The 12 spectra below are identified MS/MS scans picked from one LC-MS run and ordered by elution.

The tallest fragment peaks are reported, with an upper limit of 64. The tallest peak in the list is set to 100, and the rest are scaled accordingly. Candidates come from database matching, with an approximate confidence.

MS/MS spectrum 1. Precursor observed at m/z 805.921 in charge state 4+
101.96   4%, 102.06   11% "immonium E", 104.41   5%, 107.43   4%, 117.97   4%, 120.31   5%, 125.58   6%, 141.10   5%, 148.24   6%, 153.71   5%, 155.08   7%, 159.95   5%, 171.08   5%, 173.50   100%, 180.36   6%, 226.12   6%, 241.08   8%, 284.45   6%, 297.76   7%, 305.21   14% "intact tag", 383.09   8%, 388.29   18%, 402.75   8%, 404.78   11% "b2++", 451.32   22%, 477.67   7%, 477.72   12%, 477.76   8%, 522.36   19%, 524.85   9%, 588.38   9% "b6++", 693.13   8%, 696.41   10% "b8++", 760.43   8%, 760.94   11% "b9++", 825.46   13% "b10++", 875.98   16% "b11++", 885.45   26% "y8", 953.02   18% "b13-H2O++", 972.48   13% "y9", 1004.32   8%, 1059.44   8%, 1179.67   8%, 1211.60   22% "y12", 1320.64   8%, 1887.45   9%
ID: [TMTpro]-AK[TMTpro]PAAQSEEETATSPAASPTPQSAER
How sure: 90%
Could also be: none
Theoretical neutral mass: 3219.6505 Da

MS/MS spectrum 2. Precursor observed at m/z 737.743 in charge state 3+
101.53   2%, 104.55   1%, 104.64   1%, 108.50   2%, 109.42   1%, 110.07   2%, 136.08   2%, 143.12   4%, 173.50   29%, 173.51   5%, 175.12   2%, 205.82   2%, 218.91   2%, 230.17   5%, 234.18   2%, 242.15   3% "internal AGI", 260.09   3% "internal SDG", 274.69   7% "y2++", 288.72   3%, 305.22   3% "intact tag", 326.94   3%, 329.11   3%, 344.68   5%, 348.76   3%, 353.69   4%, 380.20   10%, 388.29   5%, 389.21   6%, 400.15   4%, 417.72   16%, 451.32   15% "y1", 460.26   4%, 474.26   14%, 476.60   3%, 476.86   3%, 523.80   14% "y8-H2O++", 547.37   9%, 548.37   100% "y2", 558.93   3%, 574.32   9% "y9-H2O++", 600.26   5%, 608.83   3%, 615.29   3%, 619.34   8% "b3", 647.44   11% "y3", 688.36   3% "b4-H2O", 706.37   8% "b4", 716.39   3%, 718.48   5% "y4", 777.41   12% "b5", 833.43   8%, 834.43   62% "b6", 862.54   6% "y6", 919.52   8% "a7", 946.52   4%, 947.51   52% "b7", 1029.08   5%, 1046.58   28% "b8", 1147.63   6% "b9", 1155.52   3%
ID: [TMTpro]-GQESAGIVTSDGSAVPK[TMTpro]
How sure: 99%
Could also be: none
Theoretical neutral mass: 2210.2040 Da

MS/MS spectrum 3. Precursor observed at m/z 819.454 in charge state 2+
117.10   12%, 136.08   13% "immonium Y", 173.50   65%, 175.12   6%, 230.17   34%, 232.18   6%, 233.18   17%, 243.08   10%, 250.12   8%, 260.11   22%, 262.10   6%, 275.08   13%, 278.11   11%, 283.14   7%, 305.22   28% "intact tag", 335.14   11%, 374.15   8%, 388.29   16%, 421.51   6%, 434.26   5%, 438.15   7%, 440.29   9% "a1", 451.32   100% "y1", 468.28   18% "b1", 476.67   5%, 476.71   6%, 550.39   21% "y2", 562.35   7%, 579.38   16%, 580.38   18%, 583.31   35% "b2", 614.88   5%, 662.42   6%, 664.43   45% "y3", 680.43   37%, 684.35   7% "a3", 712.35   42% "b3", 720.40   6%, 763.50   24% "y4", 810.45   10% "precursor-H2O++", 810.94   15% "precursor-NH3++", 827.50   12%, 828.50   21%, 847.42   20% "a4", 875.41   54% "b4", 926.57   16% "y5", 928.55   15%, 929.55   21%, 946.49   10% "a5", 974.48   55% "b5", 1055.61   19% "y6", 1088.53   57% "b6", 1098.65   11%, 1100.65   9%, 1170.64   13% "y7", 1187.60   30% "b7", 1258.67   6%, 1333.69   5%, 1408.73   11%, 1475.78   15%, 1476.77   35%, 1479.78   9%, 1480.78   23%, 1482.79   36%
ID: [TMTpro]-YDEYVNVK[TMTpro]
How sure: 99%
Could also be: none
Theoretical neutral mass: 1636.8958 Da

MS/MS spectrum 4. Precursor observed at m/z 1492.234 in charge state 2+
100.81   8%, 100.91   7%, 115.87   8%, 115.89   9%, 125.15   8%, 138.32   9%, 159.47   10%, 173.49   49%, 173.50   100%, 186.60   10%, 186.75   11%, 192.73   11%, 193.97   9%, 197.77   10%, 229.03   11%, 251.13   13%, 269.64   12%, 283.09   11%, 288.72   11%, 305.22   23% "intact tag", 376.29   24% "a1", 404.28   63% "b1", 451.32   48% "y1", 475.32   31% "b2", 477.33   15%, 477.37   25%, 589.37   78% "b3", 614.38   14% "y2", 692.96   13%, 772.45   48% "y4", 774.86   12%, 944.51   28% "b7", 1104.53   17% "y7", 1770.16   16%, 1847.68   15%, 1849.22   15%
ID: [TMTpro]-VANPSGNLTDTYVQDC[Carbamidomethyl]GDGTYK[TMTpro]
How sure: 90%
Could also be: none
Theoretical neutral mass: 2982.4526 Da

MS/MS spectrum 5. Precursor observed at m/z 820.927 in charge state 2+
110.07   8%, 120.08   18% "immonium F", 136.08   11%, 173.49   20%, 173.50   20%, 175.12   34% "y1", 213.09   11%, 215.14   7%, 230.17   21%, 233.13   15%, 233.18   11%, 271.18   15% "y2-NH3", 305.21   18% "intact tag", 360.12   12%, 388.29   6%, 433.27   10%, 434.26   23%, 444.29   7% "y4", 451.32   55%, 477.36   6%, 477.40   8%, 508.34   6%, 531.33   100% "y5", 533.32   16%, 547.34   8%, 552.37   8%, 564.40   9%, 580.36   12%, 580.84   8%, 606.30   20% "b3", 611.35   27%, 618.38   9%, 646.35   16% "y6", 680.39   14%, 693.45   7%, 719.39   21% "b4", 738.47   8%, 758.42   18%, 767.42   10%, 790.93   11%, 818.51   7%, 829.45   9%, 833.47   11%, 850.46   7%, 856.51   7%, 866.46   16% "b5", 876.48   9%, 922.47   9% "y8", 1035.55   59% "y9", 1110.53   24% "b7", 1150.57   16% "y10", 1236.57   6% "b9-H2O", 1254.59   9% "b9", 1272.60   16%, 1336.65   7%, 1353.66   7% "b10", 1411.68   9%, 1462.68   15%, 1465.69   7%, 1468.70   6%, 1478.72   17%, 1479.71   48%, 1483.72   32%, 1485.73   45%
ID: [TMTpro]-GEDLFEDSGVIR
How sure: 99%
Could also be: none
Theoretical neutral mass: 1639.8378 Da

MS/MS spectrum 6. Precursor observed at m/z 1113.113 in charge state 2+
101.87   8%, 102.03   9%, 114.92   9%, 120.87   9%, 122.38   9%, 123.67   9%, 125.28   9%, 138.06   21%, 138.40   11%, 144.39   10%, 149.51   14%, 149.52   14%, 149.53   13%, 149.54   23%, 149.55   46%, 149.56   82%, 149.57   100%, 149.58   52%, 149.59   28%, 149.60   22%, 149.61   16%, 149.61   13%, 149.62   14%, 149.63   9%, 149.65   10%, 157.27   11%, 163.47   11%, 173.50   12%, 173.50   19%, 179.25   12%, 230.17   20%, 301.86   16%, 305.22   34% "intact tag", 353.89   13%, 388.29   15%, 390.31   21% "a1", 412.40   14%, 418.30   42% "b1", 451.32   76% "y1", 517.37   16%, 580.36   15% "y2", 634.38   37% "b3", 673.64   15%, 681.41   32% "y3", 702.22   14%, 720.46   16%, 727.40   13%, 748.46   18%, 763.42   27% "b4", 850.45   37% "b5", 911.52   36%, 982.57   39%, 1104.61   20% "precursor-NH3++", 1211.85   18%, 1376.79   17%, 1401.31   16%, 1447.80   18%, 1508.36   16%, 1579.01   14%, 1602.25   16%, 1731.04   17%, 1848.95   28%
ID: [TMTpro]-LTDESPIQENLTEK[TMTpro]
How sure: 99%
Could also be: none
Theoretical neutral mass: 2224.2084 Da

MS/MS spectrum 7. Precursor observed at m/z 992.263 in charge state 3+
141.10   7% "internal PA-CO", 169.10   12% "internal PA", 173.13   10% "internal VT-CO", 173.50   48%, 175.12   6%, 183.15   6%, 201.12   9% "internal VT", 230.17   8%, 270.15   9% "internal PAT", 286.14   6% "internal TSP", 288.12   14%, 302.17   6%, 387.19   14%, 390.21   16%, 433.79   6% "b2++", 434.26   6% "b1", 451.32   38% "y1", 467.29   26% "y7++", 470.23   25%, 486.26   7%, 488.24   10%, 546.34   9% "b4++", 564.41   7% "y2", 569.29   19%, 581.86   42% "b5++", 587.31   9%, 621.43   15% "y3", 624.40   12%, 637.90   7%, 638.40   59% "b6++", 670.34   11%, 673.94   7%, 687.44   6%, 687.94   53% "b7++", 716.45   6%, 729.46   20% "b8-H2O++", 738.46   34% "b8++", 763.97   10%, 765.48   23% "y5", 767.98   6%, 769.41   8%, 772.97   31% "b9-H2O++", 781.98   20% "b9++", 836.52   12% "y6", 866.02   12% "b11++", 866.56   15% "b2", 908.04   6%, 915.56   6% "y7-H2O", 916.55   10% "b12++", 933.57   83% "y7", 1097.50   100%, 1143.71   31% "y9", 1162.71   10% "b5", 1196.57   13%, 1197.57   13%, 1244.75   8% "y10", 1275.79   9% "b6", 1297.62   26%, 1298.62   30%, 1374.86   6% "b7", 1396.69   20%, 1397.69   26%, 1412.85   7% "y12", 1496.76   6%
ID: [TMTpro]-EK[TMTpro]PQALVTSPATPLPAGSGIK[TMTpro]
How sure: 99%
Could also be: none
Theoretical neutral mass: 2973.7684 Da

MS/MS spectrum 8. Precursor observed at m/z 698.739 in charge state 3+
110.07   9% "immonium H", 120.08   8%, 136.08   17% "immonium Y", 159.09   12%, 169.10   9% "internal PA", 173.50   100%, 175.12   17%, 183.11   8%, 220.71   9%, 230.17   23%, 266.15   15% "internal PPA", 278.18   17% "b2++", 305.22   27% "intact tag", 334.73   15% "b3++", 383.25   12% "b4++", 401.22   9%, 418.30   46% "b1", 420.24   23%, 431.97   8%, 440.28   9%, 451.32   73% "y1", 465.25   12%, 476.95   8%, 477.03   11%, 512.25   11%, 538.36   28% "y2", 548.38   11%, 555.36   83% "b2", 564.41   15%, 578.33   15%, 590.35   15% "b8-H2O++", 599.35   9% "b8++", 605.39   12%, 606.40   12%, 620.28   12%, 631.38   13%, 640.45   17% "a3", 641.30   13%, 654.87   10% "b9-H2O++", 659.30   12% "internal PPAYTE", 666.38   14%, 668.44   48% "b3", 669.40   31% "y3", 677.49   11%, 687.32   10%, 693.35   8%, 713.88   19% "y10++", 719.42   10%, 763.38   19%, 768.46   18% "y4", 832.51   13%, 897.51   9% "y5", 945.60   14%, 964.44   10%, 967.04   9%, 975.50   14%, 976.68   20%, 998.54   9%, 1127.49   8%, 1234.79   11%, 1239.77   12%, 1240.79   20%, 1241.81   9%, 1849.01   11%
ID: [TMTpro]-LHIPPAYTEVMSK[TMTpro]
How sure: 99%
Could also be: none
Theoretical neutral mass: 2093.1840 Da

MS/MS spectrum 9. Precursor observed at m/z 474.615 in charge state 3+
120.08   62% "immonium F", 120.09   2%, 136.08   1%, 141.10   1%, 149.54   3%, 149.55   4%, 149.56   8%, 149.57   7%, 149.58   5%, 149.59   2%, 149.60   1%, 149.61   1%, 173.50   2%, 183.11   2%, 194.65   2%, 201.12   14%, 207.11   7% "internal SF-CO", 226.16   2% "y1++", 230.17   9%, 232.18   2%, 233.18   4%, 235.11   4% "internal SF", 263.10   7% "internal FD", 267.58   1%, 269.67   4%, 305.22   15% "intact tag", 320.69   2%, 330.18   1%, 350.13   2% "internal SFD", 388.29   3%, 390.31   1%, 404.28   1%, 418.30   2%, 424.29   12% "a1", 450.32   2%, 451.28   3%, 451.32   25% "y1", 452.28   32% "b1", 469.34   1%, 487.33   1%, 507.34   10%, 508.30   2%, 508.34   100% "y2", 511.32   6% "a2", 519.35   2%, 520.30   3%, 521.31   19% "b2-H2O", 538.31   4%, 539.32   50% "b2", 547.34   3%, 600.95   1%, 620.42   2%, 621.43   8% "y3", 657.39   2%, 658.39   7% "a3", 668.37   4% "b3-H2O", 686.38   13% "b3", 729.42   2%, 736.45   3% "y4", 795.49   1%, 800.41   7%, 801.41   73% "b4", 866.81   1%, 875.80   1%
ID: [TMTpro]-FSFDLGK[TMTpro]
How sure: 98%
Could also be: none
Theoretical neutral mass: 1420.8211 Da

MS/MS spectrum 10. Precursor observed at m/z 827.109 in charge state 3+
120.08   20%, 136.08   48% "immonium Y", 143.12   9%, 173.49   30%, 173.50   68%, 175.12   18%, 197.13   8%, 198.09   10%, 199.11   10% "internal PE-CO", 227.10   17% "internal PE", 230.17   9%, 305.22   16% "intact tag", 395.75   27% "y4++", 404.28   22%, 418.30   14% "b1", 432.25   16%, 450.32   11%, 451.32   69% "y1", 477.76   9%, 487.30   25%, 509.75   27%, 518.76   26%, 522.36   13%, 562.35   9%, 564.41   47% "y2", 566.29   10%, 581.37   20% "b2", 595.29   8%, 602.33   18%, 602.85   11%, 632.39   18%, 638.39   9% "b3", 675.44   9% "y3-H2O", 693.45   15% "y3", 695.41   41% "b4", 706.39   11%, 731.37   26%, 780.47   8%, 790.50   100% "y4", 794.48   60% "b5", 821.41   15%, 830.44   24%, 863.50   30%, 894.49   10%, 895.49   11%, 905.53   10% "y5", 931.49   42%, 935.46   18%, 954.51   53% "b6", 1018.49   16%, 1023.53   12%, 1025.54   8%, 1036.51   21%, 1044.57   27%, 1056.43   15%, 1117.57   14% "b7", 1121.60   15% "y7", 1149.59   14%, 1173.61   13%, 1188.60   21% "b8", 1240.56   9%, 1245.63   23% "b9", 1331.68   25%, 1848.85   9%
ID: [TMTpro]-LYGGVC[Carbamidomethyl]YAGIDTDPELK[TMTpro]
How sure: 99%
Could also be: none
Theoretical neutral mass: 2478.2962 Da

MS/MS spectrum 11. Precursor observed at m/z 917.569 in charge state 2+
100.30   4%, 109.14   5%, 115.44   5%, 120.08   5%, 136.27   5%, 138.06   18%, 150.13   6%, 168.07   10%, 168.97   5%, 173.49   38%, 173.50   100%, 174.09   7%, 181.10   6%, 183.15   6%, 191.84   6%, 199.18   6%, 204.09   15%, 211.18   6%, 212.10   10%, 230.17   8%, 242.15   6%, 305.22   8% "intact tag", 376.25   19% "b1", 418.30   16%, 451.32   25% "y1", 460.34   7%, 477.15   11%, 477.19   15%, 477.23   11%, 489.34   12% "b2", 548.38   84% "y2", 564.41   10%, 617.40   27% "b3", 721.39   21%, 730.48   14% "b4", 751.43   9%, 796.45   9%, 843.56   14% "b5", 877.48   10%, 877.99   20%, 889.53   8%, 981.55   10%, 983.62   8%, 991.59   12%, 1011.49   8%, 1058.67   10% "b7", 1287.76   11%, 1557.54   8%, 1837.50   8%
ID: [TMTpro]-ALQILQSIDPK[TMTpro]
How sure: 99%
Could also be: none
Theoretical neutral mass: 1833.1221 Da

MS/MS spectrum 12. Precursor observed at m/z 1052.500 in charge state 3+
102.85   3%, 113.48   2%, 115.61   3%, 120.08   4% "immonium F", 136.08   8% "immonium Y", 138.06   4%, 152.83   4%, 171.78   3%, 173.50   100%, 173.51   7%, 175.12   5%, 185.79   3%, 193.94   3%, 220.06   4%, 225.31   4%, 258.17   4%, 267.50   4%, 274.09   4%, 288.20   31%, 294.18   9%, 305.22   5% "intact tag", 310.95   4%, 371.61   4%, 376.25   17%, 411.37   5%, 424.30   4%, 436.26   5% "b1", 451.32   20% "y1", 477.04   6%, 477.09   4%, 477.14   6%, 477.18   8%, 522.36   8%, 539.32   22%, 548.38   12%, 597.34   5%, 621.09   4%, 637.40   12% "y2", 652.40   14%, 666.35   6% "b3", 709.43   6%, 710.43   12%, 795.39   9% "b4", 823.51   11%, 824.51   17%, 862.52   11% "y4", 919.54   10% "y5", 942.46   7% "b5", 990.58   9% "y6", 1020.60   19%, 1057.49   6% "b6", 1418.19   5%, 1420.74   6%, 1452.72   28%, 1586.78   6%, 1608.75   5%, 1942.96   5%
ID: [TMTpro]-MTEEFDEDSGDYPLTMAGPQWK[TMTpro]
How sure: 90%
Could also be: none
Theoretical neutral mass: 3154.4760 Da

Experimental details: Species of origin: Mus musculus. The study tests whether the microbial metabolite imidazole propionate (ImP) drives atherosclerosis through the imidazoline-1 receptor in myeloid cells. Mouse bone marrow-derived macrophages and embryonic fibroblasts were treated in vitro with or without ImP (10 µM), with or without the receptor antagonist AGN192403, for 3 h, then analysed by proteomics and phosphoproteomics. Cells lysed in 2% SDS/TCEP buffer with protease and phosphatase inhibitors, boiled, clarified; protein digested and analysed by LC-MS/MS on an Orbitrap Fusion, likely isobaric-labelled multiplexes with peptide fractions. Protease used: trypsin. The instrument was Orbitrap Fusion, and the fragmentation method was HCD.